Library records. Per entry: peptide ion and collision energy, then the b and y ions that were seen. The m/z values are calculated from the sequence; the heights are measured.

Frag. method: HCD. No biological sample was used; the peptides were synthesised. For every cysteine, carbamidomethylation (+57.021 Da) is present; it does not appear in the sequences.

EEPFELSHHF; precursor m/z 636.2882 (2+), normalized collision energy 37
166.086 Th, 27 "y1"; 259.092 Th, 22 "b2"; 303.145 Th, 100 "y2";
440.204 Th, 25 "y3"; 458.719 Th, 3 "y7^2+"; 507.246 Th, 13 "y8^2+";
527.236 Th, 26 "y4"; 640.320 Th, 25 "y5"; 769.363 Th, 46 "y6";
916.431 Th, 49 "y7"; 1013.484 Th, 20 "y8"

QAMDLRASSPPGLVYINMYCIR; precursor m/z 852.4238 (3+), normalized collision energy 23
175.119 Th, 21 "y1"; 200.103 Th, 7 "b2"; 288.203 Th, 8 "y2";
448.234 Th, 18 "y3"; 566.768 Th, 13 "y8^2+"; 606.296 Th, 21 "b12^2+";
611.297 Th, 37 "y4"; 662.838 Th, 64 "b13^2+"; 712.372 Th, 88 "b14^2+";
742.337 Th, 21 "y5"; 786.393 Th, 7 "b7"; 793.903 Th, 51 "b15^2+";
798.407 Th, 51 "y13^2+"; 850.445 Th, 19 "b16^2+"; 856.380 Th, 100 "y6";
907.467 Th, 8 "b17^2+"; 960.457 Th, 49 "b9"; 969.464 Th, 64 "y7";
972.987 Th, 8 "b18^2+"; 1054.519 Th, 8 "b19^2+"; 1132.528 Th, 96 "y8";
1134.534 Th, 10 "b20^2+"; 1178.584 Th, 17 "y20^2+"; 1191.076 Th, 8 "b21^2+";
1231.596 Th, 37 "y9"; 1324.668 Th, 20 "b13"; 1423.736 Th, 22 "b14"

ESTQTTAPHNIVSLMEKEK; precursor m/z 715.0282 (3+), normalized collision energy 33
147.113 Th, 16 "y1"; 217.082 Th, 13 "b2"; 276.155 Th, 15 "y2";
404.250 Th, 14 "y3"; 482.263 Th, 5 "y8^2+"; 533.293 Th, 14 "y4";
640.318 Th, 4 "b12^2+"; 664.356 Th, 60 "y11^2+"; 712.882 Th, 100 "y12^2+";
748.401 Th, 27 "y13^2+"; 777.417 Th, 16 "y6"; 798.924 Th, 36 "y14^2+";
849.448 Th, 77 "y15^2+"; 864.450 Th, 61 "y7"; 913.477 Th, 6 "y16^2+";
963.518 Th, 40 "y8"; 964.001 Th, 7 "y17^2+"; 1076.602 Th, 13 "y9";
1190.645 Th, 25 "y10"; 1424.757 Th, 14 "y12"

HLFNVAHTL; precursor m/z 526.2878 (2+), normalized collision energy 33
132.102 Th, 4 "y1"; 233.150 Th, 19 "y2"; 251.150 Th, 100 "b2";
306.169 Th, 1 "b5^2+"; 341.687 Th, 1 "b6^2+"; 370.208 Th, 32 "y3";
398.219 Th, 9 "b3"; 401.216 Th, 1 "y7^2+"; 410.217 Th, 31 "b7^2+";
441.246 Th, 10 "y4"; 460.741 Th, 18 "b8^2+"; 512.262 Th, 16 "b4";
540.314 Th, 3 "y5"; 611.330 Th, 26 "b5"; 654.357 Th, 19 "y6";
682.367 Th, 75 "b6"; 801.425 Th, 21 "y7"; 819.426 Th, 3 "b7";
914.509 Th, 8 "y8"

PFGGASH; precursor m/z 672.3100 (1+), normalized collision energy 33
156.077 Th, 99 "y1"; 243.109 Th, 100 "y2"; 245.128 Th, 20 "b2";
302.150 Th, 12 "b3"; 314.146 Th, 25 "y3"; 359.171 Th, 24 "b4";
371.167 Th, 34 "y4"; 428.189 Th, 100 "y5"; 430.208 Th, 50 "b5";
517.241 Th, 41 "b6"; 575.257 Th, 40 "y6"

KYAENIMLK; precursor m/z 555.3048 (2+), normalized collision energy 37
147.113 Th, 100 "y1"; 260.197 Th, 69 "y2"; 292.166 Th, 14 "b2";
363.203 Th, 7 "b3"; 391.237 Th, 72 "y3"; 492.245 Th, 7 "b4";
504.321 Th, 21 "y4"; 606.288 Th, 24 "b5"; 618.364 Th, 21 "y5";
719.372 Th, 41 "b6"; 747.407 Th, 17 "y6"; 818.444 Th, 69 "y7";
850.413 Th, 14 "b7"; 963.497 Th, 3 "b8"; 981.507 Th, 48 "y8"

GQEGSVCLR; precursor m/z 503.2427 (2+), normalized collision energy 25
175.119 Th, 6 "y1"; 186.087 Th, 68 "b2"; 288.203 Th, 5 "y2";
315.130 Th, 14 "b3"; 372.151 Th, 1 "b4"; 410.703 Th, 3 "y7^2+";
448.234 Th, 23 "y3"; 459.183 Th, 1 "b5"; 474.732 Th, 2 "y8^2+";
547.302 Th, 16 "y4"; 634.334 Th, 14 "y5"; 691.356 Th, 69 "y6";
820.398 Th, 100 "y7"

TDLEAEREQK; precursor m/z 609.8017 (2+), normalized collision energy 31
147.113 Th, 20 "y1"; 217.082 Th, 56 "b2"; 275.171 Th, 14 "y2";
330.166 Th, 24 "b3"; 380.701 Th, 5 "y6^2+"; 445.222 Th, 10 "y7^2+";
459.209 Th, 12 "b4"; 501.764 Th, 100 "y8^2+"; 530.246 Th, 3 "b5";
559.278 Th, 26 "y9^2+"; 560.315 Th, 17 "y4"; 689.358 Th, 24 "y5";
760.395 Th, 67 "y6"; 815.389 Th, 5 "b7"; 889.437 Th, 59 "y7";
944.432 Th, 22 "b8"; 1002.521 Th, 33 "y8"; 1072.491 Th, 15 "b9";
1117.548 Th, 5 "y9"

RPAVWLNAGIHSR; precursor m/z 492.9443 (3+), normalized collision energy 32
175.119 Th, 9 "y1"; 200.109 Th, 21 "y3^2+"; 254.161 Th, 2 "b2";
256.651 Th, 5 "y4^2+"; 262.151 Th, 14 "y2"; 285.161 Th, 10 "y5^2+";
305.677 Th, 13 "b5^2+"; 320.680 Th, 12 "y6^2+"; 325.198 Th, 6 "b3";
362.219 Th, 5 "b6^2+"; 377.701 Th, 10 "y7^2+"; 399.210 Th, 55 "y3";
419.240 Th, 8 "b7^2+"; 424.267 Th, 59 "b4"; 434.243 Th, 3 "y8^2+";
454.759 Th, 6 "b8^2+"; 483.269 Th, 3 "b9^2+"; 512.294 Th, 16 "y4";
569.315 Th, 72 "y5"; 610.346 Th, 100 "b5"; 640.353 Th, 48 "y6";
723.430 Th, 36 "b6"; 754.395 Th, 64 "y7"; 837.473 Th, 21 "b7";
867.480 Th, 8 "y8"; 908.510 Th, 3 "b8"; 965.532 Th, 14 "b9";
1053.559 Th, 2 "y9"; 1078.616 Th, 3 "b10"

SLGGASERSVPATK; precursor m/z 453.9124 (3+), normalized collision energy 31
147.113 Th, 8 "y1"; 201.123 Th, 10 "b2"; 248.160 Th, 11 "y2";
416.250 Th, 14 "y4"; 487.767 Th, 1 "y9^2+"; 523.285 Th, 1 "y10^2+";
551.796 Th, 7 "y11^2+"; 580.307 Th, 100 "y12^2+"; 636.849 Th, 2 "y13^2+";
974.527 Th, 1 "y9"